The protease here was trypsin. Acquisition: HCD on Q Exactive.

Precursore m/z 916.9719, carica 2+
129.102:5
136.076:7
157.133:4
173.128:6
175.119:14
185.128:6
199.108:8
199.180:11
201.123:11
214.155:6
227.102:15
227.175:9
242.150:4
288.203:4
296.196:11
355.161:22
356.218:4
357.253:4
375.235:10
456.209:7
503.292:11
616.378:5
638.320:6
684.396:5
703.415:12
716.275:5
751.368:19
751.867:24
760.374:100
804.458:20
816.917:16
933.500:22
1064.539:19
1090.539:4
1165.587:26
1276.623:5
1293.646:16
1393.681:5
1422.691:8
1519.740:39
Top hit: LSIPEQTMETSLQSLR (almost certain, 99%)
Chemical formula: C77H133N21O28S
Explained intensity: 87%
Bonds covered: 14 of 15
Order taken from the database: L1-S2
Fragment annotation: 173.128 a_2 | 175.119 y_1 | 199.108 int. PE-28 | 201.123 b_2 | 214.155 int. LQ-28 | 227.102 int. PE | 242.150 int. LQ | 288.203 y_2 | 296.196 b_3-18 | 355.161 int. PEQ | 375.235 y_3 | 456.209 int. PEQT | 503.292 y_4 | 616.378 y_5 | 638.320 y_11-18^2 | 703.415 y_6 | 751.368 y_13-18^2 | 751.867 y_13-17^2 | 760.374 y_13^2 | 804.458 y_7 | 816.917 y_14^2 | 933.500 y_8 | 1064.539 y_9 | 1165.587 y_10 | 1276.623 y_11-17 | 1293.646 y_11 | 1422.691 y_12 | 1519.740 y_13